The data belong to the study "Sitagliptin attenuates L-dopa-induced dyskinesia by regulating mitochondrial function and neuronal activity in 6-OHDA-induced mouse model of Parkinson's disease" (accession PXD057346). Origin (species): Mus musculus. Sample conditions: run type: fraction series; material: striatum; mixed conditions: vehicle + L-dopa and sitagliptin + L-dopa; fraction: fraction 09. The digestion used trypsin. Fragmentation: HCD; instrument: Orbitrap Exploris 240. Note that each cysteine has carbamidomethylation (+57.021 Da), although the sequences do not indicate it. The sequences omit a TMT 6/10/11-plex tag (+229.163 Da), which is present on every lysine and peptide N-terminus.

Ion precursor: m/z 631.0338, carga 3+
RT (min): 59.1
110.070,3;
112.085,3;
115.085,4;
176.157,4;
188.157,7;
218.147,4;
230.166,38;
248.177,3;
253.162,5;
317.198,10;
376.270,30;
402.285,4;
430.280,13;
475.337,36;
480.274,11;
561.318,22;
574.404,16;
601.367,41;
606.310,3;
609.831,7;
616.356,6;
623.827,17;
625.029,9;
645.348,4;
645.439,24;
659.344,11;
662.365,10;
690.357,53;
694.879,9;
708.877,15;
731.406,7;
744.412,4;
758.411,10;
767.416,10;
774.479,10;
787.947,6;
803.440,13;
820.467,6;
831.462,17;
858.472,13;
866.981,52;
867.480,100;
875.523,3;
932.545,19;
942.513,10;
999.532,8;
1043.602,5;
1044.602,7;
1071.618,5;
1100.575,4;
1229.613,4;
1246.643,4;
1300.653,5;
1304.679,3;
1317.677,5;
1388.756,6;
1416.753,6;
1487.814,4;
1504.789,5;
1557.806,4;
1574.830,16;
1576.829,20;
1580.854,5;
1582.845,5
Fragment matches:
y1	376.270
y2	475.337
y3	574.404
y4	645.439
y5	774.479
y6	875.523
y7	932.545
y9++	601.367
y11++	731.406
y12++	787.947
b1	317.198
b2	430.280
b3	561.318
b4	690.357
b5	803.440
b6++	480.274
b9	1246.643
b9++	623.827
b10	1317.677
b10++	659.344
b11	1416.753
b11++	708.877
b12++	758.411
y8-NH3	1071.618
b6-NH3	942.513
b7-NH3	999.532
b8-NH3	1100.575
b9-NH3	1229.613
b10-NH3	1300.653
a2	402.285
a4	662.365
a11	1388.756
parent-H2O+++	625.029
imm(R-NH3)	112.085
intact tag	230.166
Ranked matches: {"SLMELRGTEAVVK": "99%"}
Modifications: only the fixed ones; Elemental formula: C77[13C]8H149N19[15N]2O24S; Mass error: -11.5 ppm; Protein: Plasma membrane calcium-transporting ATPase 2 (Atp2b2, Q9R0K7); Species: Mus musculus